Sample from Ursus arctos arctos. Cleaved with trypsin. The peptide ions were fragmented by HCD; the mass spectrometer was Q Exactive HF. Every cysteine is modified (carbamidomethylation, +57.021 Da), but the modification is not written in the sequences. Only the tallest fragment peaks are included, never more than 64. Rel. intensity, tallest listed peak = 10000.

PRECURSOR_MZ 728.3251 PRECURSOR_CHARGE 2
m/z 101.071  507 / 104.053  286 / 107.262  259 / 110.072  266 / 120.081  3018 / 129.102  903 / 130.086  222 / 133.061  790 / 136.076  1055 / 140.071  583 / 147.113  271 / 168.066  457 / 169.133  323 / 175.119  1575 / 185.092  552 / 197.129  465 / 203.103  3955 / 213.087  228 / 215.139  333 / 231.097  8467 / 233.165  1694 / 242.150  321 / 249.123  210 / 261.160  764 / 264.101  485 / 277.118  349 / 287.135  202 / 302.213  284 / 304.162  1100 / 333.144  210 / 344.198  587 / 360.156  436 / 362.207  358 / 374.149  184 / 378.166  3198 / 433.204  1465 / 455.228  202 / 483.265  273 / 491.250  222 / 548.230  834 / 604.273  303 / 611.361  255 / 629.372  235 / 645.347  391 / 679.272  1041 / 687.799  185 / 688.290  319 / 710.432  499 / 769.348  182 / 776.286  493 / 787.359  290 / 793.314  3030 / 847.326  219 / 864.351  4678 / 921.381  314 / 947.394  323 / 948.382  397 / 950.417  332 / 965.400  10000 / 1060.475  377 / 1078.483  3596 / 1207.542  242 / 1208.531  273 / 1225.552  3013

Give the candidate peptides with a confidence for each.
1. TEFLTANMDEER: 0.99

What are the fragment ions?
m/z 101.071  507 ? / 104.053  286 imm M / 107.262  259 ? / 110.072  266 ? / 120.081  3018 imm F / 129.102  903 ? / 130.086  222 ? / 133.061  790 ? / 136.076  1055 ? / 140.071  583 ? / 147.113  271 ? / 168.066  457 ? / 169.133  323 ? / 175.119  1575 y1 / 185.092  552 ? / 197.129  465 internal LT-H2O / 203.103  3955 a2 / 213.087  228 b2-H2O / 215.139  333 internal LT / 231.097  8467 b2 / 233.165  1694 internal FL-CO / 242.150  321 ? / 249.123  210 internal EF-CO / 261.160  764 internal FL / 264.101  485 ? / 277.118  349 internal EF / 287.135  202 y2-NH3 / 302.213  284 ? / 304.162  1100 y2 / 333.144  210 ? / 344.198  587 internal FLT-H2O / 360.156  436 b3-H2O / 362.207  358 internal FLT / 374.149  184 ? / 378.166  3198 b3 / 433.204  1465 y3 / 455.228  202 ? / 483.265  273 ? / 491.250  222 b4 / 548.230  834 y4 / 604.273  303 y10-H2O 2+ / 611.361  255 ? / 629.372  235 ? / 645.347  391 ? / 679.272  1041 y5 / 687.799  185 ? / 688.290  319 ? / 710.432  499 ? / 769.348  182 ? / 776.286  493 y6-NH3 / 787.359  290 ? / 793.314  3030 y6 / 847.326  219 y7-NH3 / 864.351  4678 y7 / 921.381  314 ? / 947.394  323 y8-H2O / 948.382  397 y8-NH3 / 950.417  332 ? / 965.400  10000 y8 / 1060.475  377 y9-H2O / 1078.483  3596 y9 / 1207.542  242 y10-H2O / 1208.531  273 y10-NH3 / 1225.552  3013 y10

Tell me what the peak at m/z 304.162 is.
You are looking at y2 at m/z 304.162, which corresponds to the last 2 residues (ER), charge 1+.

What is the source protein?
Acrosin (CFI, A0A452SIH6, Ursus americanus), residues 300 to 311 (not unique: other genes encoding it, 1).

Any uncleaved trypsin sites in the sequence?
None were missed.

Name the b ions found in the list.
b2, b3 and b4.